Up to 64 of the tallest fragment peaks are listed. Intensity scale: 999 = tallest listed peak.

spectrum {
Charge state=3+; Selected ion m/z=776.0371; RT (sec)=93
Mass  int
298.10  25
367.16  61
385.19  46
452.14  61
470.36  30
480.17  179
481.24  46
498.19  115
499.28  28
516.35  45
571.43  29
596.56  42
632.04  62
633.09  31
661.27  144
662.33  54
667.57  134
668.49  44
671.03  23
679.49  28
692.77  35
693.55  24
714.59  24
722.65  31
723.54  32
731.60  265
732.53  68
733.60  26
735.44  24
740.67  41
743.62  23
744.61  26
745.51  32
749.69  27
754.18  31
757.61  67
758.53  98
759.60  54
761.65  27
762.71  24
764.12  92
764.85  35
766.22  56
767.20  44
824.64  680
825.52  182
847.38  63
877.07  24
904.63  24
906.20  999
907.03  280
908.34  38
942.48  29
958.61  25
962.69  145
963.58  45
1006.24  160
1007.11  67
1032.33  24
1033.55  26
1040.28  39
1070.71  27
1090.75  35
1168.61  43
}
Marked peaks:
mz,ion
745.51,y6+
596.56,y10++
632.04,y11++ +A
667.57,y12++ +A
731.60,y13++ +Q
824.64,y14++ +W
906.20,y15++ +Y
962.69,y16++ +L
1006.24,y17++ +S
1070.71,y18++ +E
516.35,b5+
298.10,b3-H2O+
498.19,b5-H2O+
661.27,b6-H2O+
847.38,b7-H2O+
499.28,b5-H2O+ iso1
662.33,b6-H2O+ iso1
Suggested sequence: EGESLYWQAAFDALHAYQVK
Conf.: very strong
Molecular formula: C108H152N26O32
Monoisotopic mass: 2325.1066 Da
Bond coverage: 10 of 19
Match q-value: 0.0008
Precursor neutral mass: 2325.089 Da
Residues the ladder does not order: E1-G2, F11-L14, H15-K20

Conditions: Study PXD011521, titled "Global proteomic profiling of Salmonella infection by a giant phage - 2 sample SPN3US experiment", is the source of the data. Protease: trypsin. Analysis was carried out on LTQ Orbitrap Velos. Fragments were measured at unit resolution, so match them within 0.5 m/z.